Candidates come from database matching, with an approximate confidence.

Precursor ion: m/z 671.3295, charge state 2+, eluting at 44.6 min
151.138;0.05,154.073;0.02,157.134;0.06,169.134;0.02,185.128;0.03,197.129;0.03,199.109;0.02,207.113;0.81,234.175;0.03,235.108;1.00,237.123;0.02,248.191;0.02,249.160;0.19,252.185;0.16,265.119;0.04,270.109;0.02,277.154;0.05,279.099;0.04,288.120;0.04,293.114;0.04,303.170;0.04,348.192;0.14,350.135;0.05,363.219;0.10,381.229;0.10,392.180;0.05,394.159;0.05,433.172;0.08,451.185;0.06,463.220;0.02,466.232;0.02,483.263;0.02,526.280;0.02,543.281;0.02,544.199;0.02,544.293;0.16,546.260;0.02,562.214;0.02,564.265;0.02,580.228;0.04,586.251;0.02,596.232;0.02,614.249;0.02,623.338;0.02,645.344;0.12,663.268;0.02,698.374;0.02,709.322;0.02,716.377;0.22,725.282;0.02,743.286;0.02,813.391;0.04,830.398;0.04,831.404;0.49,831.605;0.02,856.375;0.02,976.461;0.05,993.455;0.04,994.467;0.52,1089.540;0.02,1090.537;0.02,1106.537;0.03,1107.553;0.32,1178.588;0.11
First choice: YALYDATYETK[Label:2H(4)] (confidence 0.99)
PTMs: a SILAC label on K11; Chemical formula: C62H84[2H]4N12O21; Calculated monoisotopic mass: 1340.6438 Da; Precursor error: +0.5 ppm; Share of listed intensity explained: 88%; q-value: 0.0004; Residues whose order the peaks leave open: none
Labelled peaks: 151.14 -> y1; 157.13 -> int AL-CO; 185.13 -> int AL; 207.11 -> a2; 234.18 -> y2-H2O; 235.11 -> b2; 237.12 -> int TY-CO; 249.16 -> int LY-CO; 252.19 -> y2; 265.12 -> int TY; 270.11 -> int DAT-H2O; 277.15 -> int LY; 279.10 -> int YD; 288.12 -> int DAT; 293.11 -> int YE; 348.19 -> b3; 350.14 -> int YDA; 363.22 -> y3-H2O; 381.23 -> y3; 392.18 -> int LYD; 394.16 -> int TYE; 451.19 -> int YDAT; 463.22 -> int ALYD; 526.28 -> y4-H2O; 544.29 -> y4; 645.34 -> y5; 716.38 -> y6; 813.39 -> y7-H2O; 831.40 -> y7; 976.46 -> y8-H2O; 994.47 -> y8; 1089.54 -> y9-H2O; 1090.54 -> y9-H2O iso1; 1107.55 -> y9; 1178.59 -> y10

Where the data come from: The sample comes from Homo sapiens. Conditions of this sample: strain: HAP1; material: cells; dose: 5 µM; time: 4 hours; extract: diGly (ubiquitin remnant) peptide enrichment. Protease for the digest: trypsin. Spectra were recorded on Q Exactive Plus using HCD fragmentation.